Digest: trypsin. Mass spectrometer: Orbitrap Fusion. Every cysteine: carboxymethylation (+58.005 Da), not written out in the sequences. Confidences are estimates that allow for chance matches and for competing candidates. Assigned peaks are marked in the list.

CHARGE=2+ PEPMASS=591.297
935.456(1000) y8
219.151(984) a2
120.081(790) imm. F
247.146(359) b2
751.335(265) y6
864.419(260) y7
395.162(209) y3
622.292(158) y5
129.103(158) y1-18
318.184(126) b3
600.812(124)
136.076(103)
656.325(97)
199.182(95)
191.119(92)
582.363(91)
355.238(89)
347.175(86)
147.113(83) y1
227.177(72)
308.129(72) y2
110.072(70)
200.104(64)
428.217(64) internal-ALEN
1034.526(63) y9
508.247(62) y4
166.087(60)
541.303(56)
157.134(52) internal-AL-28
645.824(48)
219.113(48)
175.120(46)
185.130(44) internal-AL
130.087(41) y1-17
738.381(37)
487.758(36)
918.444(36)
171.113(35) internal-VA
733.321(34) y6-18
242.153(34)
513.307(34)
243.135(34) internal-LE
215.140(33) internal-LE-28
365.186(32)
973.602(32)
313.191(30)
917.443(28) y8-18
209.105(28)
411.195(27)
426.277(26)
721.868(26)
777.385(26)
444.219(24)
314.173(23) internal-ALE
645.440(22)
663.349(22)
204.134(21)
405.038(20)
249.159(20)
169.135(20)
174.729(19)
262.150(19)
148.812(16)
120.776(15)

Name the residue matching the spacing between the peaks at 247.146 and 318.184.
Observed 71.038, residue mass 71.037, matched to alanine (A).

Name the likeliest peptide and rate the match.
- FVALENISCK (confident)

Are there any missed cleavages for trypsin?
No site was missed.

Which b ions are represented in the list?
b2 and b3.

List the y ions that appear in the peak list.
y1, y2, y3, y4, y5, y6, y7, y8 and y9.

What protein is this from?
Nuclear protein localization protein 4 homolog (NPLOC4, Q8TAT6), residues 180 to 189.